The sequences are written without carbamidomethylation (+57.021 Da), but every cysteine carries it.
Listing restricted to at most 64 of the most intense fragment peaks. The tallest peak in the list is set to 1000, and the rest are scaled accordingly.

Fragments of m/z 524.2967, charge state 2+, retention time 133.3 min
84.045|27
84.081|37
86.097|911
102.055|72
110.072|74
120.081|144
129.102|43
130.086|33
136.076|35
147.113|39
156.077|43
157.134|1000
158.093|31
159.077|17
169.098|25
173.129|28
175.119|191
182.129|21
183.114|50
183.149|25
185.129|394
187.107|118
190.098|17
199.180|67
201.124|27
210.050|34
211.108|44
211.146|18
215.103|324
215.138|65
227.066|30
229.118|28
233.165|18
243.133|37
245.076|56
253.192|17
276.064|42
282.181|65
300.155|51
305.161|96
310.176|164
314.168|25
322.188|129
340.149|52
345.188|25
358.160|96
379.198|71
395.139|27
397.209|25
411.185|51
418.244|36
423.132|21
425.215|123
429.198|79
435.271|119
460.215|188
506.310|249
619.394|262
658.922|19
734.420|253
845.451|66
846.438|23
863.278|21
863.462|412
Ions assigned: 175.12 is y1 | 322.19 is y2 | 435.27 is y3 | 506.31 is y4 | 619.39 is y5 | 734.42 is y6 | 863.46 is y7 | 185.13 is b2 | 314.17 is b3 | 429.20 is b4 | 158.09 is y1-NH3 | 305.16 is y2-NH3 | 418.24 is y3-NH3 | 845.45 is y7-H2O | 846.44 is y7-NH3 | 411.19 is b4-H2O | 157.13 is a2 | 201.12 is int. DL-CO | 215.14 is int. LE-CO | 227.07 is int. ED-H2O | 229.12 is int. DL | 243.13 is int. LE | 245.08 is int. ED | 300.16 is int. DLA | 340.15 is int. LED-H2O | 358.16 is int. LED | 84.05 is Imm-E-H2O | 86.10 is Imm-L/I | 102.06 is Imm-E | 120.08 is Imm-F
Hits:
1. ALEDLAIFR 0.99
Error: +2.7 ppm | Backbone bonds with an ion: 7 of 8 | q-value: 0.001 | Species: Caenorhabditis elegans | Precursor neutral mass: 1046.579 Da | Cleavage: one end was not made by the enzyme

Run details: Species in the dataset: Caenorhabditis elegans and Homo sapiens. The protease here was trypsin. How were the spectra acquired? On Q Exactive HF, using HCD.